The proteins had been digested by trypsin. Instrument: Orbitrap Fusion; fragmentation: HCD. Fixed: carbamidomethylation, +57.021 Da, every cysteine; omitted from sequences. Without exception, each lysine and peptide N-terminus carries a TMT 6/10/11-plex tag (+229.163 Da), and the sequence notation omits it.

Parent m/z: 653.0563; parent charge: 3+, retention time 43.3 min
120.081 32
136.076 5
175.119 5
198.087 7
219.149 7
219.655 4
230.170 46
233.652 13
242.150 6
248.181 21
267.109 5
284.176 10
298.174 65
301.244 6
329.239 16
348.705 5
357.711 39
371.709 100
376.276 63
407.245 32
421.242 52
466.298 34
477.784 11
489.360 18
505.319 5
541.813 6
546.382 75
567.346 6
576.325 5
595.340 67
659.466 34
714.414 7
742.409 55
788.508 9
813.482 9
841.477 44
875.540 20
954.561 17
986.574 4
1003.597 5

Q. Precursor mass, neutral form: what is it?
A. 1956.147 Da [(m/z − 1.00728) × 3].

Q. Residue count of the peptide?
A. The peptide is 13 residues long.

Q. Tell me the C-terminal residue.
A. Lysine (K).

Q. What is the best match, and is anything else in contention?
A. VHEFVLQSELGIK
P(correct): 99%
Lower-ranked matches: nothing close

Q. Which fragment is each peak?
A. {"120.081": "immonium F", "230.170": "cleaved tag", "233.652": "b2++", "242.150": "int(LQ)", "267.109": "int(HE)", "298.174": "b3++", "301.244": "a1", "329.239": "b1", "371.709": "b4++", "376.276": "y1", "421.242": "b5++", "466.298": "b2", "477.784": "b6++", "489.360": "y2", "541.813": "b7++", "546.382": "y3", "567.346": "a3", "576.325": "b8-H2O++", "595.340": "b3", "659.466": "y4", "714.414": "a4", "742.409": "b4", "788.508": "y5", "813.482": "a5", "841.477": "b5", "875.540": "y6", "954.561": "b6", "986.574": "y7-NH3", "1003.597": "y7"}

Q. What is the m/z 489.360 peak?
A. Assignment for m/z 489.360: y2, i.e. the last 2 residues (IK), charge 1+.

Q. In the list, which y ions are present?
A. y1, y2, y3, y4, y5, y6 and y7.

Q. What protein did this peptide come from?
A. leucine--tRNA ligase (Lars2, A0A8I5ZU78), residues 865 to 877; it is shared, with other genes numbering 1.